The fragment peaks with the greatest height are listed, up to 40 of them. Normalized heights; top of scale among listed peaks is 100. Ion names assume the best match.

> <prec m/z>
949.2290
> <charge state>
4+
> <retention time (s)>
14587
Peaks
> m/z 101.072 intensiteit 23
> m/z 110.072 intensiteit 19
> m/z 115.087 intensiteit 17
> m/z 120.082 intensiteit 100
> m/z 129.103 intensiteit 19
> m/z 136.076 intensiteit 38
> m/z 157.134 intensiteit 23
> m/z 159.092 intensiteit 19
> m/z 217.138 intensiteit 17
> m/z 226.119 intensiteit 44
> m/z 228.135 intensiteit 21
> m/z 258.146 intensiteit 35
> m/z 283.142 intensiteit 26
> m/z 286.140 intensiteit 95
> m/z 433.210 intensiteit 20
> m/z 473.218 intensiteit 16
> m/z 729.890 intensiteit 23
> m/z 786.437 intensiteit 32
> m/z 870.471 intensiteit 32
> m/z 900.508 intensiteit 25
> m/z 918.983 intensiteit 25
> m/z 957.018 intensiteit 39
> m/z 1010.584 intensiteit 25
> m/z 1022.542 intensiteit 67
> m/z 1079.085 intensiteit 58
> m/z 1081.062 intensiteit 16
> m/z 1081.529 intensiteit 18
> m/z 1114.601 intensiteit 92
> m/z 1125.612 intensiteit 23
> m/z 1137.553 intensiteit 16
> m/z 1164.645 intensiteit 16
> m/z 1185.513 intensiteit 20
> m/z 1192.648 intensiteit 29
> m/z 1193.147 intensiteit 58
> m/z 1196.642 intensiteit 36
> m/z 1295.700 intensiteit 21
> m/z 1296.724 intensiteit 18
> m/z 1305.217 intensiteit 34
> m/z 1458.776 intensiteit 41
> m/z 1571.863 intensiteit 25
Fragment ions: imm F at 120.082; b3 at 286.140; y19^2 at 1114.601; y17^2 at 1022.542; y18^2 at 1079.085; y21^2 M+1 at 1193.147; internal PQ at 226.119; y12 at 1458.776; y16^2 at 957.018; imm Y at 136.076; y10 at 1196.642; a3 at 258.146; y23^2 at 1305.217; y13^2 at 786.437; y23^3 at 870.471; y21^2 at 1192.648; internal PQG at 283.142; y8 at 1010.584; y13 at 1571.863; y9 at 1125.612; y12^2 at 729.890; imm Q at 101.072; internal NI at 228.135; y11 at 1295.700; b4 at 433.210; b11 at 1185.513; imm H at 110.072; y1-H2O at 129.103; internal IMNN at 473.218
Candidates: {"DGIFSESTFNSPQGVAIMNNIIYVADTENHLIRK": 0.90}
Modified residues: none | Calculated monoisotopic mass: 3792.8781 Da | Mass error: +2.3 ppm | Explained intensity: 84% | Protein: NHL repeat-containing protein 2 (NHLRC2, Q8NBF2) | Location: 270-303 | Protein's organism: Homo sapiens | Measured neutral mass: 3792.887 Da | Order taken from the database: D1-I3, S5-S11, P12-Q13, G14-V15, N19-I21, T27-K34

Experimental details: The sample was taken from Homo sapiens. Experimental condition: material: cells; extract: HLA class I bound peptides (immunoprecipitation); fraction: SCX fraction 3. Precursor fragmentation: HCD.